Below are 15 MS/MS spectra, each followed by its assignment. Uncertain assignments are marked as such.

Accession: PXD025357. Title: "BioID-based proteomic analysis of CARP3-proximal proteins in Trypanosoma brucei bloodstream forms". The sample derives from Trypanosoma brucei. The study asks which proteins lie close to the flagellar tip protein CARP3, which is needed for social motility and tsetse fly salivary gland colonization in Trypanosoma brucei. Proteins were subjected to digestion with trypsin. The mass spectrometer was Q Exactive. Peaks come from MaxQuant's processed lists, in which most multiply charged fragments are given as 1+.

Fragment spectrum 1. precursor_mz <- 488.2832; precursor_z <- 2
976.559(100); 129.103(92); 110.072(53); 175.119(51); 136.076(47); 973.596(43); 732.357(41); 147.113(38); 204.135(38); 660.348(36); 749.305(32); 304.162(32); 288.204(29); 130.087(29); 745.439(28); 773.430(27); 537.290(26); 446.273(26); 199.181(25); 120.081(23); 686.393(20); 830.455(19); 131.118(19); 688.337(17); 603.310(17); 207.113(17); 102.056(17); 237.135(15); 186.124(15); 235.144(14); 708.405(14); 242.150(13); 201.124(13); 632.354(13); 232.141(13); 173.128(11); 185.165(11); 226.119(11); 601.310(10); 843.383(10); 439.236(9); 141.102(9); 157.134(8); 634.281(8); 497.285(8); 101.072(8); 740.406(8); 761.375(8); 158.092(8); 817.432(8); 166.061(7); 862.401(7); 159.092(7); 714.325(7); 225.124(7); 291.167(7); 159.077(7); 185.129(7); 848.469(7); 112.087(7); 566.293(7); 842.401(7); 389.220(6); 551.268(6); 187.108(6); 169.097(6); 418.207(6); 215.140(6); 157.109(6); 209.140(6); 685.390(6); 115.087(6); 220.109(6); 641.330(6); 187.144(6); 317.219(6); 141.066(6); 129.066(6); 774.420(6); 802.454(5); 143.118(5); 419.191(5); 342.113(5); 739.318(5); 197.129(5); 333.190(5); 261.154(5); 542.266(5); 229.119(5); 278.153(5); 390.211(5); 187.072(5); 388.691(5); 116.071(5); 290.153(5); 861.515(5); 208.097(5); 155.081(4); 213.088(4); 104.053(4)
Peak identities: no assignments
Candidate peptides: no reliable match

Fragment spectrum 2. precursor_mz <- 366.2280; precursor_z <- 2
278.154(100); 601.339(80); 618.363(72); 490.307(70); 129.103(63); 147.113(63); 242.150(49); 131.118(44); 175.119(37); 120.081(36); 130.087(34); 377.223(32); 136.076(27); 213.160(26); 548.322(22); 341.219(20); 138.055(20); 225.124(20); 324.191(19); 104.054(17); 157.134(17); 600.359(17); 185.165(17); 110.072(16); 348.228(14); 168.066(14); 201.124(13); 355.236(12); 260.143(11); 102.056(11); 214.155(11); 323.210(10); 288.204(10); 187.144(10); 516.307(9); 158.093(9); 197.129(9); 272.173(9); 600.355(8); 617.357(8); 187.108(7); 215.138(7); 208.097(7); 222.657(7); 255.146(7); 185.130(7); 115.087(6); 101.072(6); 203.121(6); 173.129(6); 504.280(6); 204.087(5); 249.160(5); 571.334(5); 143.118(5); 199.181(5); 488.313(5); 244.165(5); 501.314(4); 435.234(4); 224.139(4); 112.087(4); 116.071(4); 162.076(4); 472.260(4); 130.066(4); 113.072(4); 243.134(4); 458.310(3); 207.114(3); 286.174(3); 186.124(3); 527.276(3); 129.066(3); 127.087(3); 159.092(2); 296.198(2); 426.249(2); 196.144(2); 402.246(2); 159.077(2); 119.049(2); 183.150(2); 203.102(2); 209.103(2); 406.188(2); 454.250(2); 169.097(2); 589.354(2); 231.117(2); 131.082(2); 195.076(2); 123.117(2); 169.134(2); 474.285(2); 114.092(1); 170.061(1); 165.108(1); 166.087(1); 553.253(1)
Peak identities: no assignments
Candidate peptides: not identified

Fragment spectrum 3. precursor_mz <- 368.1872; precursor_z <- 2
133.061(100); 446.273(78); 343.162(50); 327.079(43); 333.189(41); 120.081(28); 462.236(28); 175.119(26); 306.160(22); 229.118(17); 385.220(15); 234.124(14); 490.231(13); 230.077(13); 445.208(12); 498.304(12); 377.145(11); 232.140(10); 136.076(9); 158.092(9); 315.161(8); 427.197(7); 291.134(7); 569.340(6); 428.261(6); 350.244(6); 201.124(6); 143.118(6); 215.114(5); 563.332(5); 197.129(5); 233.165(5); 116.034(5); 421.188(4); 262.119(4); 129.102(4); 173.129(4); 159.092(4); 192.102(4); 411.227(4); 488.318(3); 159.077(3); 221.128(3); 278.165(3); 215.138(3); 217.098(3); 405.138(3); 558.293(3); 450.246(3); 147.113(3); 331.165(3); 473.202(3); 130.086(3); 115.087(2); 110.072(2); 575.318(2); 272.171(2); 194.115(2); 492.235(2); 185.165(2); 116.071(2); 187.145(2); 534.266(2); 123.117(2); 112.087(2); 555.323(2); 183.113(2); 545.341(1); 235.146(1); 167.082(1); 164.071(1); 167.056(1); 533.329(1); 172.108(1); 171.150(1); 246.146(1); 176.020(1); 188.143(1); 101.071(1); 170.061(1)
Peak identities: no assignments
Candidate peptides: unidentified

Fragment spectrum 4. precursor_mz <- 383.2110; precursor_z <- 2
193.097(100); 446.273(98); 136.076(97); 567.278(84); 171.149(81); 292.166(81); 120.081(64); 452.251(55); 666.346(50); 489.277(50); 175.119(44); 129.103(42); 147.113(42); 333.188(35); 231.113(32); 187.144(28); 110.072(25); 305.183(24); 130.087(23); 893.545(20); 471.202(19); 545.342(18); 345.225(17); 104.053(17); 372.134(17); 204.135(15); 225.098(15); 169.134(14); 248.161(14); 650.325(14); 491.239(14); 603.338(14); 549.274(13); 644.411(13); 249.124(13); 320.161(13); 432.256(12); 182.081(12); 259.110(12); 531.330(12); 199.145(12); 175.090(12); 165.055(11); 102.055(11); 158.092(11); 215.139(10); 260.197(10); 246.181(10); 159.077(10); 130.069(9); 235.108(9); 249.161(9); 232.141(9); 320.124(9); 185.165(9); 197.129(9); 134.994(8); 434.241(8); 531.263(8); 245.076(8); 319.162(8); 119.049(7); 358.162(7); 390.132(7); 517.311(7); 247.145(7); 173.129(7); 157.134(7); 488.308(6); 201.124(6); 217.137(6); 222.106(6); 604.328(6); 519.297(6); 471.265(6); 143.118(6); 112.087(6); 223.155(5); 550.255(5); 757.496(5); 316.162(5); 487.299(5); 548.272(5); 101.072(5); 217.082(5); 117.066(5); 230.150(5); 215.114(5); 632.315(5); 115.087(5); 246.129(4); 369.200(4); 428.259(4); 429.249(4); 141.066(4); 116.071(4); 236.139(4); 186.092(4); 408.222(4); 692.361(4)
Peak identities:
m/z 147.113: y1
m/z 248.161: y2
m/z 305.183: y3
m/z 452.251: y4
m/z 567.278: y5
m/z 666.346: y6
m/z 199.145: b2
m/z 129.103: y1-H2O
m/z 130.087: y1-NH3
m/z 230.150: y2-H2O
m/z 434.241: y4-H2O
m/z 550.255: y5-NH3
m/z 171.149: a2
m/z 320.124: internal DFG
m/z 120.081: imm F
Candidate peptides:
  VVDFGTK, confident, 98%
Modifications: none; Calculated mass: 764.4069 Da

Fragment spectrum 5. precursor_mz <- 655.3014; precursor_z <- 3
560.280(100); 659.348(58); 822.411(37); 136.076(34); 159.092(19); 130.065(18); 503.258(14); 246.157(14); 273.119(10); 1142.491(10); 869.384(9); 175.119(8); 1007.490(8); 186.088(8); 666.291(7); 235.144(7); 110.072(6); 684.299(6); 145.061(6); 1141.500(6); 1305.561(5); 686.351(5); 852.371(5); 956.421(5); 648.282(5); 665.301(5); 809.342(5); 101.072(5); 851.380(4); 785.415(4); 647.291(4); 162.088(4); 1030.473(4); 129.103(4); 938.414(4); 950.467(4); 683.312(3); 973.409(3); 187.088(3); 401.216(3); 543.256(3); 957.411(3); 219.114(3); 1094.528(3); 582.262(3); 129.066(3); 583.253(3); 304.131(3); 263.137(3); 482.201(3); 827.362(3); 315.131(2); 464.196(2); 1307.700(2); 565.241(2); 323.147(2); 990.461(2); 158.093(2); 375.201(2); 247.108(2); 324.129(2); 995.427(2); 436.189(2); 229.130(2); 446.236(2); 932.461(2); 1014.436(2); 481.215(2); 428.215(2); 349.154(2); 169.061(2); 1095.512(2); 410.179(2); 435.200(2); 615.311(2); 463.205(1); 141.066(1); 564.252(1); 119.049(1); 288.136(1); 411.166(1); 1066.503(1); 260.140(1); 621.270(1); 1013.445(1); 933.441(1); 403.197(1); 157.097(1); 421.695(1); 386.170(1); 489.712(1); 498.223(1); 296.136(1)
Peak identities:
m/z 175.119: y1
m/z 246.157: y2
m/z 375.201: y3
m/z 446.236: y4
m/z 503.258: y5
m/z 560.280: y6
m/z 659.348: y7
m/z 822.411: y8
m/z 950.467: y9
m/z 1007.490: y10
m/z 1094.528: y11
m/z 186.088: b2
m/z 323.147: b3
m/z 410.179: b4
m/z 481.215: b5
m/z 582.262: b6
m/z 683.312: b7
m/z 869.384: b8
m/z 435.200: b8^2+
m/z 956.421: b9
m/z 1013.445: b10
m/z 1141.500: b11
m/z 229.130: y2-NH3
m/z 543.256: y6-NH3
m/z 403.197: y8-NH3^2+
m/z 932.461: y9-H2O
m/z 933.441: y9-NH3
m/z 990.461: y10-NH3
m/z 169.061: b2-NH3
m/z 463.205: b5-H2O
m/z 464.196: b5-NH3
m/z 564.252: b6-H2O
m/z 565.241: b6-NH3
m/z 665.301: b7-H2O
m/z 666.291: b7-NH3
m/z 851.380: b8-H2O
m/z 852.371: b8-NH3
m/z 938.414: b9-H2O
m/z 995.427: b10-H2O
m/z 498.223: b10-H2O^2+
m/z 158.093: a2
m/z 129.066: internal GA
m/z 129.103: internal VG-CO
m/z 145.061: internal SG
m/z 157.097: internal VG
m/z 260.140: internal TW-CO
m/z 273.119: internal SGQ
m/z 288.136: internal TW
m/z 296.136: internal AHS
m/z 315.131: internal GGAE
m/z 349.154: internal GQY
m/z 101.072: imm Q
m/z 110.072: imm H
m/z 136.076: imm Y
m/z 159.092: imm W
Candidate peptides:
  NAHSATTWSGQYVGGAEAR selected as M+1, fairly confident, 90%
Modifications: none; Calculated mass: 1961.8980 Da

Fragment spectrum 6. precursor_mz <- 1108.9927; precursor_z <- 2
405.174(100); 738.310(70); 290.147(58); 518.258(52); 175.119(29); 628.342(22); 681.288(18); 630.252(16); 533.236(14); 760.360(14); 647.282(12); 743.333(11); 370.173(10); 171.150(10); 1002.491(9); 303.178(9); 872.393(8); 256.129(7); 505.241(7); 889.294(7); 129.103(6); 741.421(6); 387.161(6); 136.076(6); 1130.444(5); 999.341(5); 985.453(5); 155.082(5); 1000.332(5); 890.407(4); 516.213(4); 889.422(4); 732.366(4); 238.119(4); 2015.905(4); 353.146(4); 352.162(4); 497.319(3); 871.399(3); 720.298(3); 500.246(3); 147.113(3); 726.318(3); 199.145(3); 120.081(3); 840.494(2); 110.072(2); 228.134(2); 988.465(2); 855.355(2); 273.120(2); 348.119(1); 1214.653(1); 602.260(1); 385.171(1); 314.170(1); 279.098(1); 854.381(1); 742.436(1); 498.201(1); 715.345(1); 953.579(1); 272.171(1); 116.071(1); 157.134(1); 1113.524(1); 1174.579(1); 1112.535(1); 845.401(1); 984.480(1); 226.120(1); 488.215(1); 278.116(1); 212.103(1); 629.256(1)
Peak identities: no assignments
Candidate peptides: unassigned

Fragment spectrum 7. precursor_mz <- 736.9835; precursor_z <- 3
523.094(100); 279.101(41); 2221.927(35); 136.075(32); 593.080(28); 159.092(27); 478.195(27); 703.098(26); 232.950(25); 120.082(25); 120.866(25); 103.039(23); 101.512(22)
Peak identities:
m/z 478.195: b4
m/z 120.082: imm F
m/z 136.075: imm Y
Candidate peptides:
  YENAVEYFMQNTAENEEK, tentative, 50%

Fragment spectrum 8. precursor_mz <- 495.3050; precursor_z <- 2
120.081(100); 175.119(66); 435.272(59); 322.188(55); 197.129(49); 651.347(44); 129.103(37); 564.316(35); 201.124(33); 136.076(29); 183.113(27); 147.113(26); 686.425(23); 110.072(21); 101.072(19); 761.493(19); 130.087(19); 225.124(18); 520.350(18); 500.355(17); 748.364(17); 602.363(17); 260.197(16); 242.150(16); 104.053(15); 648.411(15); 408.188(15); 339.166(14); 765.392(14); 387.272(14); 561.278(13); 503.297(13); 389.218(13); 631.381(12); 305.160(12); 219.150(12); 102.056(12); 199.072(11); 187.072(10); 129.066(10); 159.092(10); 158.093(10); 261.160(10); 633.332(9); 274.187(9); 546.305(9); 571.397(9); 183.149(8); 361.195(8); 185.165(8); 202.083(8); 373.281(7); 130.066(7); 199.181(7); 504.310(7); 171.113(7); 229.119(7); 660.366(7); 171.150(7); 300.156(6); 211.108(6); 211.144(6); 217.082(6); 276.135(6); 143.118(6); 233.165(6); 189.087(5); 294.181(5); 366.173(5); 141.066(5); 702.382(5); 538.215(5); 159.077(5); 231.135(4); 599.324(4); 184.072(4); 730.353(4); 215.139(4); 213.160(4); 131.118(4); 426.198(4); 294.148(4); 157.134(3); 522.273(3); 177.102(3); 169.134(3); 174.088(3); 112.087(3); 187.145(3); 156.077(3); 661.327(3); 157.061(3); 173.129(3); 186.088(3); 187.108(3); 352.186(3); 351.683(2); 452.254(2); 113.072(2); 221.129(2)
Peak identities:
m/z 147.113: y1
m/z 260.197: y2
m/z 373.281: y3
m/z 520.350: y4
m/z 648.411: y5
m/z 761.493: y6
m/z 229.119: b2
m/z 129.103: y1-H2O
m/z 130.087: y1-NH3
m/z 631.381: y5-NH3
m/z 211.108: b2-H2O
m/z 452.254: b4-H2O
m/z 599.324: b5-H2O
m/z 102.056: a1
m/z 201.124: a2
m/z 389.218: internal LQF
m/z 101.072: imm Q
m/z 120.081: imm F
Candidate peptides:
  EVLQFILK, fairly confident, 95%
Modifications: none; Calculated mass: 988.5957 Da; Organism: Trypanosoma brucei

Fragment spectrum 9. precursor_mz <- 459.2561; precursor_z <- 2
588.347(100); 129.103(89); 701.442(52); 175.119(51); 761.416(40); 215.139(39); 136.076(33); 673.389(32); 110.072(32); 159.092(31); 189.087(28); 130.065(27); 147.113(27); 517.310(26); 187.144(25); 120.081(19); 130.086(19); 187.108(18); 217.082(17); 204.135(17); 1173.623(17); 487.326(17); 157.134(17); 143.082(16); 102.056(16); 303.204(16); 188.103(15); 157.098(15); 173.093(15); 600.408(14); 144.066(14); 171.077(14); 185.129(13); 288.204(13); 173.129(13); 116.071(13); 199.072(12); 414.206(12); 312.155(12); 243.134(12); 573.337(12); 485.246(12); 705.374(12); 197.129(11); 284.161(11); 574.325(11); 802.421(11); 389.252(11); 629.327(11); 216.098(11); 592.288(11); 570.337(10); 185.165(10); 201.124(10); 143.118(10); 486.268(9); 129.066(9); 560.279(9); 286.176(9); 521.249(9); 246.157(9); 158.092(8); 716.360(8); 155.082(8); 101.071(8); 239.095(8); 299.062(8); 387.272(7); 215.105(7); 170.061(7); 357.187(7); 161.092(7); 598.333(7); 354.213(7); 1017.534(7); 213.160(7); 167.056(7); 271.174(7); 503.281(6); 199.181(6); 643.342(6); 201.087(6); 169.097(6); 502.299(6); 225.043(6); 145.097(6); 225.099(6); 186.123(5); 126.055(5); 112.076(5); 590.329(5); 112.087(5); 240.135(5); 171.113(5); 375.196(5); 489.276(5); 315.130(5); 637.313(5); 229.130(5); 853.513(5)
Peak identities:
m/z 175.119: y1
m/z 288.204: y2
m/z 389.252: y3
m/z 517.310: y4
m/z 588.347: y5
m/z 217.082: b2
m/z 158.092: y1-NH3
m/z 271.174: y2-NH3
m/z 570.337: y5-H2O
m/z 199.072: b2-H2O
m/z 312.155: b3-H2O
m/z 189.087: a2
m/z 286.176: internal TIA
m/z 101.071: imm Q
m/z 112.087: imm R-NH3
Candidate peptides:
  DTIAQTLR, fairly confident, 95%
Modifications: none; Calculated mass: 916.4978 Da; Organism: Trypanosoma brucei

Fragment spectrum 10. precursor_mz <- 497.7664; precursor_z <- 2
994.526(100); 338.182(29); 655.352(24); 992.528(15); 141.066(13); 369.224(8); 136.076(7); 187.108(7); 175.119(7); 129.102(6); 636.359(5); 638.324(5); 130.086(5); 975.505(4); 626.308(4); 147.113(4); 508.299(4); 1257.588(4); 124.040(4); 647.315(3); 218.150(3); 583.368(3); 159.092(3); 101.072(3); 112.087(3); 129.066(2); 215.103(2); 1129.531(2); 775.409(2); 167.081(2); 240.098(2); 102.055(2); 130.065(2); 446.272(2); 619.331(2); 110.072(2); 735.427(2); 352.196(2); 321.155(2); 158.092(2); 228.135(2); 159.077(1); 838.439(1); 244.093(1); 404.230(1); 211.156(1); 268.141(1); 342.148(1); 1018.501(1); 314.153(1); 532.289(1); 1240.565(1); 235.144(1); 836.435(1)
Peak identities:
m/z 175.119: y1
m/z 369.224: y3
m/z 342.148: b3
m/z 626.308: b5
m/z 158.092: y1-NH3
m/z 352.196: y3-NH3
m/z 508.299: y4-NH3
m/z 636.359: y5-NH3
m/z 735.427: y6-NH3
m/z 314.153: a3
m/z 994.526: precursor
m/z 101.072: imm Q
m/z 112.087: imm R-NH3
Candidate peptides:
  (pyro)-QMVQRPPR, tentative, 55%

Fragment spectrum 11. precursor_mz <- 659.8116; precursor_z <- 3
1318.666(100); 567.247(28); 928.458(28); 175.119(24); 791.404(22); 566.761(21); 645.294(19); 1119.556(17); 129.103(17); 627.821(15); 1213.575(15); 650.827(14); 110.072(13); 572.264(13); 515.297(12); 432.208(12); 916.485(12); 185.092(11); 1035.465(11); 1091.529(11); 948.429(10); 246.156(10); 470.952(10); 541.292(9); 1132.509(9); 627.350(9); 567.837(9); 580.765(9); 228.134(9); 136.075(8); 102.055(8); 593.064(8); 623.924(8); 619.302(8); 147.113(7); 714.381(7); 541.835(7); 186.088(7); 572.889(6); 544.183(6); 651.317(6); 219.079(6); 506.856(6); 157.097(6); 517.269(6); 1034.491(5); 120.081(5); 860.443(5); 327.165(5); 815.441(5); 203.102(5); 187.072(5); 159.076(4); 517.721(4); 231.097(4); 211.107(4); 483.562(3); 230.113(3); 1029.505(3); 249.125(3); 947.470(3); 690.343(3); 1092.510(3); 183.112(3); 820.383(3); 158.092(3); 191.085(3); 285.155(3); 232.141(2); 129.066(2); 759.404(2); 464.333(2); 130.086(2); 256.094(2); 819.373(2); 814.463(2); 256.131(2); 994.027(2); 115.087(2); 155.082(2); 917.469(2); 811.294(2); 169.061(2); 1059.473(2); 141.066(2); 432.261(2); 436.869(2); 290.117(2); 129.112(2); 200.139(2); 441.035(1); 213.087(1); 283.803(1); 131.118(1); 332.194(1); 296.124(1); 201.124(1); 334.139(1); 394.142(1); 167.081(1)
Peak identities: no assignments
Candidate peptides: none found

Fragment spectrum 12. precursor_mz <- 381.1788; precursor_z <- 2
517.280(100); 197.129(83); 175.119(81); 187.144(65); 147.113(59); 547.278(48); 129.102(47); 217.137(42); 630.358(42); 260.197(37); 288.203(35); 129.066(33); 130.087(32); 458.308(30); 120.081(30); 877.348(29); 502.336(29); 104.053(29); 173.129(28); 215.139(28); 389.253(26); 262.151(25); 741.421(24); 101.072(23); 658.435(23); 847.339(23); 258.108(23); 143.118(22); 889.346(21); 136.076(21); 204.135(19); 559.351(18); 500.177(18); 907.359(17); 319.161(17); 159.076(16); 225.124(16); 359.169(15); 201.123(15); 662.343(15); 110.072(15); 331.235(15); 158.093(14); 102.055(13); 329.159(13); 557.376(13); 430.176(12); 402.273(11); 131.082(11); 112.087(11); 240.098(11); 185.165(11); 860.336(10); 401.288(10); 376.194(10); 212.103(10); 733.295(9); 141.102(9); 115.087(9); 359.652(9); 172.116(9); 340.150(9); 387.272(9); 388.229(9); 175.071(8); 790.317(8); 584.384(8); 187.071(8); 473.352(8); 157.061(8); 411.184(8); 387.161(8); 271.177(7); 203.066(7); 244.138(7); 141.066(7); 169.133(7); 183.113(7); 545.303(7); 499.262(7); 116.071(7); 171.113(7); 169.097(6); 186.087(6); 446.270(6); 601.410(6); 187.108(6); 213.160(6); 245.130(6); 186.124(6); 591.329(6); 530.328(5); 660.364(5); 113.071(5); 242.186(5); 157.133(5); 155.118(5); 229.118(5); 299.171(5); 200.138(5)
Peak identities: no assignments
Candidate peptides: no confident match

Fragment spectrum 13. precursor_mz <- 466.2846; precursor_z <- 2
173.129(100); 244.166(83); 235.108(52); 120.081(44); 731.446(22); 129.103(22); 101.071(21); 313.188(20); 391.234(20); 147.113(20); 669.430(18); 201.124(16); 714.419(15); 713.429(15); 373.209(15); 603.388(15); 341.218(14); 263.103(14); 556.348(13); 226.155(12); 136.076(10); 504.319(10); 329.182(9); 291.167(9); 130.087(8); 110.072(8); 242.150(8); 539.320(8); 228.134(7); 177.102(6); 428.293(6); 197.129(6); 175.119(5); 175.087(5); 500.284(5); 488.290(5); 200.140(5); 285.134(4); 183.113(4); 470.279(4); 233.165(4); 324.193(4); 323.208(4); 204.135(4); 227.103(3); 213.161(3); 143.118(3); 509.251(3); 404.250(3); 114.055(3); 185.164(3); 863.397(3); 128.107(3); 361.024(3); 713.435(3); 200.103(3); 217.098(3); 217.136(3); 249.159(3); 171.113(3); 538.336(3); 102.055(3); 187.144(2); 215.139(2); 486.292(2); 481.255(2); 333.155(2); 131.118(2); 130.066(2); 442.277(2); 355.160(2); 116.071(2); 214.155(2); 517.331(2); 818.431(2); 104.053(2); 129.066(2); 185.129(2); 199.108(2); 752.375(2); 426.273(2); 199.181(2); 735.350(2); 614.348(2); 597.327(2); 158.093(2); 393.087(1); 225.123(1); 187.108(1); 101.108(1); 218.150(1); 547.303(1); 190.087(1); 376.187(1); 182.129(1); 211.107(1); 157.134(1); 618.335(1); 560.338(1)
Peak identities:
m/z 147.113: y1
m/z 244.166: y2
m/z 391.234: y3
m/z 504.319: y4
m/z 603.388: y5
m/z 731.446: y6
m/z 201.124: b2
m/z 329.182: b3
m/z 129.103: y1-H2O
m/z 130.087: y1-NH3
m/z 226.155: y2-H2O
m/z 714.419: y6-NH3
m/z 183.113: b2-H2O
m/z 173.129: a2
m/z 185.164: internal VL-CO
m/z 200.140: internal QV-CO
m/z 213.161: internal VL
m/z 214.155: internal LQ-CO
m/z 228.134: internal QV
m/z 242.150: internal LQ
m/z 341.218: internal LQV
m/z 488.290: internal QVLF
m/z 101.071: imm Q
m/z 101.108: imm K
m/z 120.081: imm F
Candidate peptides:
  SLQVLFPK, fairly confident, 95%
Modifications: none; Calculated mass: 930.5539 Da; Organism: Trypanosoma brucei

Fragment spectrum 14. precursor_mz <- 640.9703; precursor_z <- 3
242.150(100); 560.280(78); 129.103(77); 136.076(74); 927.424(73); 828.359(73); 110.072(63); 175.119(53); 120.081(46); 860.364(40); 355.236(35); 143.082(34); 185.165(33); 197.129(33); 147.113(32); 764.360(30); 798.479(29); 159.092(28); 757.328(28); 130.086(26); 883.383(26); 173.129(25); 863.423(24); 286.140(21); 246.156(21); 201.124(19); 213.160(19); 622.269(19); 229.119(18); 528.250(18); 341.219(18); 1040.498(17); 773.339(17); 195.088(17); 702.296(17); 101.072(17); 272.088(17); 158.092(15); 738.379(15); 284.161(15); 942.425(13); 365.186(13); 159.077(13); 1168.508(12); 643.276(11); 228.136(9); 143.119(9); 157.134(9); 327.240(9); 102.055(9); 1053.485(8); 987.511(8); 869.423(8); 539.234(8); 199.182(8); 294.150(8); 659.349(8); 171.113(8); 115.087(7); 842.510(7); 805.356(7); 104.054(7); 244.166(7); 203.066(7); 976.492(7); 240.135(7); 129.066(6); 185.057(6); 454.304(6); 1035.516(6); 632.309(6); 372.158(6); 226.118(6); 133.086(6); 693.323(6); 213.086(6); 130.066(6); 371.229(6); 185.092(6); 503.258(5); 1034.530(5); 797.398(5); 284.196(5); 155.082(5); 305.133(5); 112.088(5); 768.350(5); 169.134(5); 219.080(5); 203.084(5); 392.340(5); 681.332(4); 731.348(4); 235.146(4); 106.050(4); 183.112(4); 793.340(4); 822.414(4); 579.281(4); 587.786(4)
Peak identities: no assignments
Candidate peptides: unidentified

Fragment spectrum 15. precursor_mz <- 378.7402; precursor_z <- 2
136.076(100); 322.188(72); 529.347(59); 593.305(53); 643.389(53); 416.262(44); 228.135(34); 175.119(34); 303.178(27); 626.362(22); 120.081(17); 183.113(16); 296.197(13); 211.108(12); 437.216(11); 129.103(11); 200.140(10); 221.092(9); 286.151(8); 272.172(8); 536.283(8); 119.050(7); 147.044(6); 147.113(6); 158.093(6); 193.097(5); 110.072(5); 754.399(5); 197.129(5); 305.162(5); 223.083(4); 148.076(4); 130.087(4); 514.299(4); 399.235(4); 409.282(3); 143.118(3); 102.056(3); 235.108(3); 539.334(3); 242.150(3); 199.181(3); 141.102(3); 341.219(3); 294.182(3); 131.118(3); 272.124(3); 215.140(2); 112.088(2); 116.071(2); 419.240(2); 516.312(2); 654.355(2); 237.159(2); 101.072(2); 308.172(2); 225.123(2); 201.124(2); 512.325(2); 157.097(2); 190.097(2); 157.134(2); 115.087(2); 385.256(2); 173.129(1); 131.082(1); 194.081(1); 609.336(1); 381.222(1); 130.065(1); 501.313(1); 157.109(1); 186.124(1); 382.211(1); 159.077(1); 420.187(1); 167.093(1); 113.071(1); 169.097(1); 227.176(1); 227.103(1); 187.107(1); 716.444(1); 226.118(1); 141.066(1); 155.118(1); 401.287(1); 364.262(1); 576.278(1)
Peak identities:
m/z 175.119: y1
m/z 303.178: y2
m/z 416.262: y3
m/z 529.347: y4
m/z 157.097: b2
m/z 228.135: b3
m/z 341.219: b4
m/z 157.109: y1-H2O
m/z 158.093: y1-NH3
m/z 286.151: y2-NH3
m/z 399.235: y3-NH3
m/z 512.325: y4-NH3
m/z 129.103: a2
m/z 200.140: a3
m/z 101.072: imm Q
m/z 112.088: imm R-NH3
Candidate peptides:
  GVALLQR, leaning, 70%